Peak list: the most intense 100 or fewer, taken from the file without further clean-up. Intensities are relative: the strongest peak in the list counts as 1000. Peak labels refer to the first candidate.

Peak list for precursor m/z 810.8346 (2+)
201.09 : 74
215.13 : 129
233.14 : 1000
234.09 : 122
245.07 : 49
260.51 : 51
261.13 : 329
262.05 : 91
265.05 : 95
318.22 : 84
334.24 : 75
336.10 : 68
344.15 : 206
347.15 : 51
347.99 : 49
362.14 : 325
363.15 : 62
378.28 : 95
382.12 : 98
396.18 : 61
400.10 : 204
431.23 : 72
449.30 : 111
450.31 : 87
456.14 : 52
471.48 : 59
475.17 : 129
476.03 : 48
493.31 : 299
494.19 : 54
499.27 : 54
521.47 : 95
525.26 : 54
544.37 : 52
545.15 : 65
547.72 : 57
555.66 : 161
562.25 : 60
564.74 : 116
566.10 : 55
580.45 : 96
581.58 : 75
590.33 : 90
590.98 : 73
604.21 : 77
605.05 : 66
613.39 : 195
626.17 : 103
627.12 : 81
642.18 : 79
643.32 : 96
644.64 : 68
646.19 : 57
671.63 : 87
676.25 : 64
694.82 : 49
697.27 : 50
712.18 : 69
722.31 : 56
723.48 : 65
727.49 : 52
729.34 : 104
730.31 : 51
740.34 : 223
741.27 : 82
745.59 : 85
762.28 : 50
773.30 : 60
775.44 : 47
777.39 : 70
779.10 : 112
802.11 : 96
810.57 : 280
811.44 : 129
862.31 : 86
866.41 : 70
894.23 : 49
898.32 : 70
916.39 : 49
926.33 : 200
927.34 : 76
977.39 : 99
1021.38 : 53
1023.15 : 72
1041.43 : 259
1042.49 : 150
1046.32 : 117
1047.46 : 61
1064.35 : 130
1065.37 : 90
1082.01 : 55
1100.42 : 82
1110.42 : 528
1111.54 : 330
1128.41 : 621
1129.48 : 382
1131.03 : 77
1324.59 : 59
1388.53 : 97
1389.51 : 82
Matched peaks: 233.14 -> y2 +TL; 396.18 -> y3 +Y; 493.31 -> y4 +P; 580.45 -> y5 +S; 400.10 -> b3 +M(ox)DH; 626.17 -> b5 +PE; 740.34 -> b6 +N; 926.33 -> b7 +W; 1041.43 -> b8 +D; 1128.41 -> b9 +S; 564.74 -> b9(2+); 613.39 -> b10(2+) +P; 1388.53 -> b11 +Y; 215.13 -> y2-H2O; 378.28 -> y3-H2O; 475.17 -> y4-H2O; 562.25 -> y5-H2O; 245.07 -> b2-H2O; 382.12 -> b3-H2O; 722.31 -> b6-H2O; 1110.42 -> b9-H2O; 898.32 -> a7; 1100.42 -> a9; 802.11 -> p-H2O(2+); 476.03 -> y4-H2O 13C; 494.19 -> y4 13C; 741.27 -> b6 13C; 927.34 -> b7 13C; 1042.49 -> b8 13C; 1111.54 -> b9-H2O 13C; 1129.48 -> b9 13C; 1389.51 -> b11 13C
Shortlist: {"M(ox)DHPENWDSPYTL": 0.99}
Elemental formula: C71H97N17O25S; Monoisotopic mass: 1619.6562 Da; Cleavages seen: 8 of 12; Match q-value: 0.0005; Source protein: Geranylgeranyl diphosphate reductase, chloroplastic (CHLP, Q9CA67); Residues: 173-185; Taxon: Arabidopsis thaliana; Precursor neutral mass: 1619.655 Da; Specificity: one end was not made by the enzyme; Stretches of unproven order: M1-H3, P4-E5, T12-L13

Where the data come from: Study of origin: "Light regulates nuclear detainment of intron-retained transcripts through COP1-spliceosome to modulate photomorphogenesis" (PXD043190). Sample origin: Arabidopsis thaliana. Sample conditions: genotype: DCS6 overexpression (YFP tag); treatment: immunoprecipitation bait DCS6 (YFP tag). Peptides were generated by digestion with trypsin. Data were collected with HCD fragmentation on Orbitrap Fusion. Expect fragment mass errors of up to 0.5 m/z.